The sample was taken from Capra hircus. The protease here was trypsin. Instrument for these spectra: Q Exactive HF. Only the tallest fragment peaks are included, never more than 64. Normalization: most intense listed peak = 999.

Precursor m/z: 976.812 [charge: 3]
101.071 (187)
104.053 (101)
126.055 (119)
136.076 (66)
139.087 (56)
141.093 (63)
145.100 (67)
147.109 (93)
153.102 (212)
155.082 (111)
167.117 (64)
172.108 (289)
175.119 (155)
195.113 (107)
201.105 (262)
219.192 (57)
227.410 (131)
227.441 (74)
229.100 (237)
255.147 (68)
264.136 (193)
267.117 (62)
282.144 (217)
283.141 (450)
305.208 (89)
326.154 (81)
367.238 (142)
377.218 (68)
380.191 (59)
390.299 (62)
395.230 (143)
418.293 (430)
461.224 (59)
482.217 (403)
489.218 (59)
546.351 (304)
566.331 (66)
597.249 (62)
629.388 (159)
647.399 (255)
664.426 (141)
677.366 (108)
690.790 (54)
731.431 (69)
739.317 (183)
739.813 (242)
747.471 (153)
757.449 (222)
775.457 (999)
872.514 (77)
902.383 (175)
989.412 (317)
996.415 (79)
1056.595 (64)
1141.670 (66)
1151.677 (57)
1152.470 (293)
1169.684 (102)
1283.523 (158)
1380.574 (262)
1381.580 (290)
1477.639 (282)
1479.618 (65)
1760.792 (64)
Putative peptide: (itraq8)-LQTQPPSLPGQPPMYSGTFDC(cam)FR - very high, 99%
Cleavages seen: 16 of 22 | From protein: Mitochondrial carnitine/acylcarnitine carrier protein (SLC25A20, A0A452E3X4) | Protein positions: 38-60 | Taxon: Capra hircus | Observed mass: 2927.414 Da
Peak labels: Imm-Q (101.071), Imm-M (104.053), Imm-Y (136.076), PG internal (155.082), PP-28 internal (167.117), y1 (175.119), PP internal (195.113), PM-28 internal (201.105), PM internal (229.100), PPS-18 internal (264.136), PPS internal (282.144), PGQ internal (283.141), PPM internal (326.154), PGQP internal (380.191), a1 (390.299), PPSL internal (395.230), b1 (418.293), y3 (482.217), PPMY internal (489.218), b2 (546.351), y4 (597.249), b3-18 (629.388), b3 (647.399), y11^2 (690.790), y12^2 (739.317), y12^2+i (739.813), a4 (747.471), b4-18 (757.449), b4 (775.457), b5 (872.514), y7 (902.383), y8 (989.412), b7 (1056.595), b8-18 (1151.677), y9 (1152.470), b8 (1169.684), y10 (1283.523), y11 (1380.574), y11+i (1381.580), y12 (1477.639)